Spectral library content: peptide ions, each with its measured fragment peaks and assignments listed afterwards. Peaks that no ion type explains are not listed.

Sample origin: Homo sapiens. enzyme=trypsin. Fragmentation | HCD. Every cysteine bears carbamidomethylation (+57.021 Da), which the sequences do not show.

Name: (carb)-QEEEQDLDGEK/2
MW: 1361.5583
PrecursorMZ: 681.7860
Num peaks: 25
101.071 313 imm Q
102.055 548 imm E
129.102 75 y1-H2O+
144.076 480 a1+
147.112 227 y1+
172.071 999 b1+
241.081 317 internal EE-H2O
258.107 62 internal EQ
259.091 217 internal EE
284.087 319 b2-NH3+
301.113 242 b2+
333.175 285 y3+
413.128 175 b3-NH3+
448.202 315 y4+
561.286 199 y5+
676.311 385 y6+
787.345 82 y7-NH3+
804.371 508 y7+
915.400 92 y8-H2O+
916.391 64 y8-NH3+
933.412 702 y8+
1044.446 86 y9-H2O+
1062.453 462 y9+
1173.479 152 y10-H2O+
1191.499 638 y10+
Confidence in the match: 99%

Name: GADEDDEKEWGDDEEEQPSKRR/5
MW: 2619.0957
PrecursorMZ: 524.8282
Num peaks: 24
101.071 497 a2+
102.055 365 imm E
129.066 452 b2+
159.092 229 imm W
175.119 149 y1+
217.082 494 internal DE-CO
244.093 137 b3+
245.077 453 internal DE
322.204 261 y5++
360.103 105 internal DED
386.233 237 y6++
441.751 139 y7-H2O++
450.755 500 y7++
506.271 156 y8-H2O++
515.276 999 y8++
570.793 205 y9-H2O++
571.287 130 y9-NH3++
579.796 324 y9++
637.311 383 y10++
694.818 145 y11++
711.651 139 y17+++
723.339 245 y12++
749.996 463 y18+++
816.375 149 y13++
Confidence in the match: 99%

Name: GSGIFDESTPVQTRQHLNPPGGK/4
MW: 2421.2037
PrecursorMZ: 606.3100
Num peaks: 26
120.081 552 imm F
129.102 233 y1-H2O+
184.072 284 b3-H2O+
235.107 187 internal FD-CO
244.130 155 y3-NH3+
245.077 182 internal DE
263.103 301 internal FD
287.172 558 a4+
315.167 122 b4+
358.208 103 y4+
392.143 167 internal FDE
455.261 615 y5+
510.283 202 y14+++
510.618 236 y14+++ isotope
569.307 214 y6+
602.831 111 y11++
654.331 127 y18+++
654.666 211 y18+++ isotope
666.862 168 y12++
703.355 224 y19+++
764.920 999 y14++
815.450 182 y15++
815.951 229 y15++ isotope
858.963 357 y16++
923.483 279 y17++
981.001 193 y18++
Confidence in the match: 99%